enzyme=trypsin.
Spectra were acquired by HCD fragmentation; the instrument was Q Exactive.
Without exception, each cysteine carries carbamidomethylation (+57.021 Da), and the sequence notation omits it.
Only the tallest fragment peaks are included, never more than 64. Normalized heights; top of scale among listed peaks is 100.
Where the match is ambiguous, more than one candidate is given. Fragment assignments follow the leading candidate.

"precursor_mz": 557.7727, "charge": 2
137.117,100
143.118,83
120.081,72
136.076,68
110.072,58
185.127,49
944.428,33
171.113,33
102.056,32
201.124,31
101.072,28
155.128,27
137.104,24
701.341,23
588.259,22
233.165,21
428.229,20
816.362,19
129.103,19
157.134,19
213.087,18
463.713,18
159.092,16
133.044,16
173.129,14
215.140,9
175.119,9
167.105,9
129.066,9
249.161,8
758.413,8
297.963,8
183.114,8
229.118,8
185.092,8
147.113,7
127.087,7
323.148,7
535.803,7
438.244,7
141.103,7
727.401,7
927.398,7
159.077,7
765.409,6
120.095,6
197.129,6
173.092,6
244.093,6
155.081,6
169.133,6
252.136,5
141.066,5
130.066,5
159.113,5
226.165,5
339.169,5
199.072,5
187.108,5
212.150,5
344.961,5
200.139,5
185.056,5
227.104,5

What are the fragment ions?
m/z 101.07: imm. Q
m/z 133.04: imm. C(cam)
m/z 143.12: a2
m/z 159.09: imm. W
m/z 171.11: b2
m/z 185.13: y1
m/z 428.23: y3
m/z 463.71: y7-H2O++
m/z 588.26: y4
m/z 701.34: y5
m/z 816.36: y6
m/z 927.40: y7-NH3
m/z 944.43: y7

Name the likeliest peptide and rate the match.
AVQDLCGWR[Label:13C(6)15N(4)] - 99%

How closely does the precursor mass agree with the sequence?
A theoretical m/z of 557.7705 puts the error at +3.9 ppm.